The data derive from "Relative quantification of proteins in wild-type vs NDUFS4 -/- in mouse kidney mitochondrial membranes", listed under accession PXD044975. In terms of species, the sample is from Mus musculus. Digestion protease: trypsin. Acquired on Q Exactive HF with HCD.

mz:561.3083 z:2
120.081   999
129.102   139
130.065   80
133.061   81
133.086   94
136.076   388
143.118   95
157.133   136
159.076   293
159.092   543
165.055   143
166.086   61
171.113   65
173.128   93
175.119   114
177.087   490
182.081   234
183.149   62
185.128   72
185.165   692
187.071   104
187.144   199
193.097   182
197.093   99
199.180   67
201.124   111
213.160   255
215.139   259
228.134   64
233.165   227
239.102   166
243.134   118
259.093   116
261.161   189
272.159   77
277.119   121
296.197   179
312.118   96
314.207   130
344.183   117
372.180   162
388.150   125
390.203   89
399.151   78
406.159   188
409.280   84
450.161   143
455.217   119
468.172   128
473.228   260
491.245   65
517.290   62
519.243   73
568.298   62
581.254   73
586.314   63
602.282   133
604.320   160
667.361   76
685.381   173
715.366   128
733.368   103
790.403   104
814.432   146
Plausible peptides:
  LVTLEEFLAS - favoured, 65%
  anything else - outside chance, 35%
Observed mass: 1120.602 Da
Interpreted peaks: 177.087 y2, 213.160 b2, 314.207 b3, 685.381 b6, 159.076 y2-H2O, 272.159 y3-H2O, 790.403 y7-H2O, 296.197 b3-H2O, 409.280 b4-H2O, 667.361 b6-H2O, 814.432 b7-H2O, 185.165 a2, 344.183 int TLE, 388.150 int EEF-H2O, 390.203 int EFL, 406.159 int EEF, 519.243 int LEEF, 120.081 imm F